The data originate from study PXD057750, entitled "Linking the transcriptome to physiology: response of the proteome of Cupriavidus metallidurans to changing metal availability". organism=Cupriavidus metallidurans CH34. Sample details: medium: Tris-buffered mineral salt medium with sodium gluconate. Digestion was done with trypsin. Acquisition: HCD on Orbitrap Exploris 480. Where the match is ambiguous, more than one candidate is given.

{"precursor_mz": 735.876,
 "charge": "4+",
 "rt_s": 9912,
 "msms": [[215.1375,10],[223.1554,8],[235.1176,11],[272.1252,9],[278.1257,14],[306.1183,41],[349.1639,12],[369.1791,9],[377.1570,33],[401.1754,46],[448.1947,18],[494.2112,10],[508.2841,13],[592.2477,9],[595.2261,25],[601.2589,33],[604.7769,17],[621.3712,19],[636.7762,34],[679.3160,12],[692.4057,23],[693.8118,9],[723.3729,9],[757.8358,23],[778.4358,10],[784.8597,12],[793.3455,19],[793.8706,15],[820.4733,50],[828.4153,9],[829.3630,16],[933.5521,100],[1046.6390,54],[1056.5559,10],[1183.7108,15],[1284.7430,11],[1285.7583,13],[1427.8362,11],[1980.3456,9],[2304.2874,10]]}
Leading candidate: [Gln->pyro-Glu]-QGHAAM[Oxidation]PHTGVDAIEAATHILQAIYGLR [confident]
Matched intensity: 79%; Backbone bonds with an ion: 19 of 27; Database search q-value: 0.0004; Source protein: Acetylornithine deacetylase/succinyl-diaminopimelate desuccinylase related protein (Rmet_3442, Q1LHR2); Observed mass: 2939.475 Da
Fragment assignments: 933.5521 [y8], 1046.6390 [y9], 820.4733 [y7], 401.1754 [b12+++], 306.1183 [b3], 636.7762 [b13++], 377.1570 [b4], 601.2589 [b12++], 595.2261 [b6], 692.4057 [y6], 757.8358 [b15++], 621.3712 [y5], 793.3455 [b16++], 448.1947 [b5], 1183.7108 [y10], 278.1257 [a3], 508.2841 [y4], 349.1639 [a4], 235.1176 [internal PH], 1284.7430 [y11], 1056.5559 [y20++], 778.4358 [y14++], 494.2112 [b10++], 592.2477 [b12-H2O++], 272.1252 [internal GVD]